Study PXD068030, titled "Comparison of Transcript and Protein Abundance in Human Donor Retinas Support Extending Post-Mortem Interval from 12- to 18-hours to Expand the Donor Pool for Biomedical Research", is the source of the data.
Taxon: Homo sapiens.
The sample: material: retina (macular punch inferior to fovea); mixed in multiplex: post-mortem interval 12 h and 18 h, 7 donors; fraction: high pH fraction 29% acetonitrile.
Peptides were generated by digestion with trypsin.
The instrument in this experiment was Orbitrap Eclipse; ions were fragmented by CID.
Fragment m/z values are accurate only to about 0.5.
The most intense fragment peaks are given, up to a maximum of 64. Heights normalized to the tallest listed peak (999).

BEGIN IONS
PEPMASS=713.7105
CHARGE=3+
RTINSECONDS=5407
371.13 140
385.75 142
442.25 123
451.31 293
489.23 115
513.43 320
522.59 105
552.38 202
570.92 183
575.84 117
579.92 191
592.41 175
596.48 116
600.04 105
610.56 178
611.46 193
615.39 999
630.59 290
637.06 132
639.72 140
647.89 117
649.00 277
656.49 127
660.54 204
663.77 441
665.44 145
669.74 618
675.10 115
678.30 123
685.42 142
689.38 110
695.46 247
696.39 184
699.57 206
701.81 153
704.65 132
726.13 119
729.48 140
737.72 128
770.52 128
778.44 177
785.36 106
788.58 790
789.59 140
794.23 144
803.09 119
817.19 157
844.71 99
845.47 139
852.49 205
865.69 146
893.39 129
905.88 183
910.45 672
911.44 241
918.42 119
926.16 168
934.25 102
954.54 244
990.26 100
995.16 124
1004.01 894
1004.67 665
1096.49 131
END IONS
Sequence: [TMTpro]-VIISAPSADAPMFVM[Oxidation]GVN, probability 0.60
Precursor neutral mass: 2138.110 Da
Labelled peaks: 579.92 b9^2+, 615.39 b10^2+, 630.59 b3, 663.77 b11^2+, 699.57 b4-18, 729.48 b12^2+, 770.52 b5-18, 788.58 b5, 789.59 b5 13C, 803.09 b13^2+, 852.49 b14^2+, 910.45 y8, 911.44 y8 13C, 926.16 b15^2+, 954.54 b16^2+ or b7-18, 1004.01 b17^2+, 1096.49 y10